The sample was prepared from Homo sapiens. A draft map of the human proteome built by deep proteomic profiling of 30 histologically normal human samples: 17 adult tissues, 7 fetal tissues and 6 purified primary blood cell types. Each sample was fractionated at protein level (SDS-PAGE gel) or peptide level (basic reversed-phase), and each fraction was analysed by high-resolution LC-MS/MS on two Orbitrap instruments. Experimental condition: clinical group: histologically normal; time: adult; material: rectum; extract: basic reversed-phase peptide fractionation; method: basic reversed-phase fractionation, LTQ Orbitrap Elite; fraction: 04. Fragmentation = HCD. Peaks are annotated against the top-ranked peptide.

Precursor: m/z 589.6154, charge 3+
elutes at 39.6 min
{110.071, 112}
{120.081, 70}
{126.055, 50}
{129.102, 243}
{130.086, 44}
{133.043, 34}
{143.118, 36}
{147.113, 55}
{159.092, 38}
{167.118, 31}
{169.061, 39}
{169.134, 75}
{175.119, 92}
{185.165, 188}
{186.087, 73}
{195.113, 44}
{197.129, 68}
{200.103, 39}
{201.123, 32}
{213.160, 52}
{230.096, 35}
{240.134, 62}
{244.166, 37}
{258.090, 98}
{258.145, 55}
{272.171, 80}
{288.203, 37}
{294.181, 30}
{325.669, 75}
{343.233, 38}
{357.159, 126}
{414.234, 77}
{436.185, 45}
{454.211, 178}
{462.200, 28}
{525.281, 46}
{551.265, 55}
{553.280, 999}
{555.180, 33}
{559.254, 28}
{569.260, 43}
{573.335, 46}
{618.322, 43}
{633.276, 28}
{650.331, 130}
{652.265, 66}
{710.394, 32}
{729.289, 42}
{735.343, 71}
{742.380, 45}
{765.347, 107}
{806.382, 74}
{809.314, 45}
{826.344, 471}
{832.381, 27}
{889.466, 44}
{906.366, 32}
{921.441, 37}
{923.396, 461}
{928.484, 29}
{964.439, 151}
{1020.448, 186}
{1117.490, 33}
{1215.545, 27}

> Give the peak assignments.
| m/z | ion |
|---|---|
| 175.119 | y1 |
| 272.171 | y2 |
| 569.260 | y4 |
| 729.289 | y5 |
| 826.344 | y6 |
| 923.396 | y7 |
| 462.200 | y7^2 |
| 1020.448 | y8 |
| 559.254 | y9^2 |
| 197.129 | b2 |
| 357.159 | b3 |
| 454.211 | b4 |
| 553.280 | b5 |
| 650.331 | b6 |
| 809.314 | y6-NH3 |
| 906.366 | y7-NH3 |
| 169.134 | a2 |
| 525.281 | a5 |
| 167.118 | int(PP-CO) |
| 195.113 | int(PP) |
| 230.096 | int(PC(+57.02)-CO) |
| 258.090 | int(PC(+57.02)) |
| 294.181 | int(PVP) |
| 551.265 | int(PC(+57.02)PVP) |
| 555.180 | int(PC(+57.02)C(+57.02)H) |
| 110.071 | immonium H |
| 133.043 | immonium C(cam) |

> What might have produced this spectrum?
VPC(+57.02)PVPPPPPC(+57.02)C(+57.02)HPR (95%); PVC(+57.02)PVPPPPPC(+57.02)C(+57.02)HPR (5%)

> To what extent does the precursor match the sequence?
m/z (calc) = 589.6144; error = +1.6 ppm.